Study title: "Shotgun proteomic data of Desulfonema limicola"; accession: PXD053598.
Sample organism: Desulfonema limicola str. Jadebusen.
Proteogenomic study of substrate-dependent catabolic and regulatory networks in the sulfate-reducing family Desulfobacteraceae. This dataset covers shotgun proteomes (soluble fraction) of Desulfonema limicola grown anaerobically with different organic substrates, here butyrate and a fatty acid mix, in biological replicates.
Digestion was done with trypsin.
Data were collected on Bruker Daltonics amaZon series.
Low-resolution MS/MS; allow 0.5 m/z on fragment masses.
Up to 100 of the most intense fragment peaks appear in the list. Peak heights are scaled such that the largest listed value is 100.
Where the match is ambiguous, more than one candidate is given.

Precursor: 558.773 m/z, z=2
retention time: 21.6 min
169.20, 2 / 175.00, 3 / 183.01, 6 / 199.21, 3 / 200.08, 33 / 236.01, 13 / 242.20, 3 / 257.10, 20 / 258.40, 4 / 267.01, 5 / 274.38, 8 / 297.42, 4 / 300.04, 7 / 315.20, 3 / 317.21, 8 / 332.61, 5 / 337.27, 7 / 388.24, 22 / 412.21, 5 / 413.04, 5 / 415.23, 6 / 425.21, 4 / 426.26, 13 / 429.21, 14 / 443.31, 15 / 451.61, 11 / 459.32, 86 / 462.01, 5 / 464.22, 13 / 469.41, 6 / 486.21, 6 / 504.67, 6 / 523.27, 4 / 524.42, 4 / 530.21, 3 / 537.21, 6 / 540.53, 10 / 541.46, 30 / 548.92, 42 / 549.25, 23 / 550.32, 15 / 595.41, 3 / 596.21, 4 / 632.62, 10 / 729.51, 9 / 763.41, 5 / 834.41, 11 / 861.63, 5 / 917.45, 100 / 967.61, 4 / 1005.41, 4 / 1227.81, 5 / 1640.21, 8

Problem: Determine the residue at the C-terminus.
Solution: R (arginine).

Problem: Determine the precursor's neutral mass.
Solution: Multiplying (m/z − 1.00728) by 2 gives a neutral mass of 1115.531 Da.

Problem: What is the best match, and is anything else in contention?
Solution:
#1 AKPGMEDNVR (99%)

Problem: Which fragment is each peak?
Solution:
175.00,y1
183.01,b2-NH3
200.08,b2
257.10,y2-NH3
274.38,y2
297.42,b3
337.27,b4-NH3
388.24,y3
459.32,y8(2+)
486.21,y4-NH3
523.27,y9(2+)
596.21,b6-H2O
632.62,y5
729.51,b7
763.41,y6
917.45,y8

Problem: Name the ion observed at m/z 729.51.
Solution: The ion b7 gives the peak at m/z 729.51; it corresponds to the first 7 residues (AKPGMED), charge 1+.

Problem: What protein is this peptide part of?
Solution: Antibiotic biosynthesis monooxygenase (dnl_37730, A0A975B9P2), residues 14 to 23.

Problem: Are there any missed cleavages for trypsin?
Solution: Zero.

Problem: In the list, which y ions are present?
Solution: y1, y2, y3, y5, y6, y8 and y9.